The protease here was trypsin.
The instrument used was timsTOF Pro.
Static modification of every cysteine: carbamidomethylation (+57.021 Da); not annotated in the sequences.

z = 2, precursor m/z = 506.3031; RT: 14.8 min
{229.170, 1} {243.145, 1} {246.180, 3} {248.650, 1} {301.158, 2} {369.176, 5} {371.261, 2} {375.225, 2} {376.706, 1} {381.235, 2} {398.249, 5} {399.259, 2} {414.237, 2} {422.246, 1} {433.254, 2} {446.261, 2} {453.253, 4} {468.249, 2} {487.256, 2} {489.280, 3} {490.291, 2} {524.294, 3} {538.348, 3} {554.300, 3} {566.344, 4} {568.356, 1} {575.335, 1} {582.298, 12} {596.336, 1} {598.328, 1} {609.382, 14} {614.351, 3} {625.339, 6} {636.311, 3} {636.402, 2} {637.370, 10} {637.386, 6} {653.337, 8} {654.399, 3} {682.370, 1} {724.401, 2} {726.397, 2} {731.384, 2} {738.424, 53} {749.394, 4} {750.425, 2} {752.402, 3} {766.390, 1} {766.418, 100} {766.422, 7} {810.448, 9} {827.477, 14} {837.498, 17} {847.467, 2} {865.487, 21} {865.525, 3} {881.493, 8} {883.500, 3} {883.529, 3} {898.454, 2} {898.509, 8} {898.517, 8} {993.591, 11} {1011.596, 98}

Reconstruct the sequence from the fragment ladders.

A precursor at m/z 506.3031 with charge 2+ means a neutral mass of 1010.592 Da.

y series, C-terminal end first, starting from the mass of water plus a proton (19.018):
y2 246.180: +227.162 = a gap that fits K + V (order open)
y3 375.225: +129.045 = E
y4 446.261: +71.036 = A
y6 614.351: +168.090 = a gap that fits A + P (order open)
y8 827.477: +213.126 = a gap that fits G + R, or N + V (order open)
y9 898.509: +71.032 = A
Going from the last y ion to the whole peptide (MH+): 113.09 = L/I

For the b series, read from the N-terminus and start from a proton (1.007):
b? 398.249: +397.242 = an unassigned stretch
b? 566.344: +168.095 = a gap that fits A + P (order open)
b? 637.370: +71.026 = A
b? 766.422: +129.052 = E
b? 865.487: +99.065 = V
Last b -> MH+ - H2O (whole peptide): 128.10 = K

Partial sequence: LA[gap 213.126][gap 168.095]AEVK. Each L may be isoleucine.

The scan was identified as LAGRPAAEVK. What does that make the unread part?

- GR: calculated 213.123, observed 213.126
- PA: calculated 168.090, observed 168.095
Total: 1010.587 Da calculated, 1010.592 Da from the precursor.

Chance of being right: 0.99
Fragment assignments:
mz,ion
246.180,y2
375.225,y3
446.261,y4
614.351,y6
827.477,y8
414.237,y8(2+)
898.509,y9
398.249,b4
566.344,b6
637.370,b7
766.422,b8
865.487,b9
433.254,b9(2+)
596.336,y6-H2O
810.448,y8-NH3
881.493,y9-NH3
749.394,b8-NH3
847.467,b9-H2O
538.348,a6
609.382,a7
738.424,a8
837.498,a9
1011.596,prec
369.176,PAAE internal
468.249,PAAEV internal